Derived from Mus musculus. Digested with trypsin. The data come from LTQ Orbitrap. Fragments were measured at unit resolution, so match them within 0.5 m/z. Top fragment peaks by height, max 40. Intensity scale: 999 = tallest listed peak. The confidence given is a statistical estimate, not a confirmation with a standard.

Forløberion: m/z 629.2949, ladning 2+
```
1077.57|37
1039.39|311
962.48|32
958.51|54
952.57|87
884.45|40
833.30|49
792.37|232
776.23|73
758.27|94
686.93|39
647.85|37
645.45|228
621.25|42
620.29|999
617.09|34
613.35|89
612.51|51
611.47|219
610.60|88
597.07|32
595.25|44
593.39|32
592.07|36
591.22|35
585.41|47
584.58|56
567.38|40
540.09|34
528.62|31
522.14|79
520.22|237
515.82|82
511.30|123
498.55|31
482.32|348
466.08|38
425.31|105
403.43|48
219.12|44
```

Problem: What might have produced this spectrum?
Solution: FASC(+57.02)FYGPFR(+6.02) (confidence 0.99)

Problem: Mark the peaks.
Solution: y3+ = 425.31 | y4+ = 482.32 | y5+ = 645.45 | y6+ = 792.37 | y7+ = 952.57 | y8+ = 1039.39 | y8++ = 520.22 | b2+ = 219.12 | b4+ = 466.08 | b5+ = 613.35 | b6+ = 776.23 | b7+ = 833.30 | b9+ = 1077.57 | y8-H2O++ = 511.30 | b5-H2O+ = 595.25 | b6-H2O+ = 758.27 | prec-H2O++ = 620.29

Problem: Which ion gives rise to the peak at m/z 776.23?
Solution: You are looking at b6+ at m/z 776.23, which corresponds to the first 6 residues (FASCFY), charge 1+.

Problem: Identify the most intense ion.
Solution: Ion prec-H2O++ is the peak at m/z 620.29: the whole peptide after loss of water.

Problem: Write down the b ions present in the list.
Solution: b2, b4, b5, b6, b7 and b9.

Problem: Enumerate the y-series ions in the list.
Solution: y3, y4, y5, y6, y7 and y8.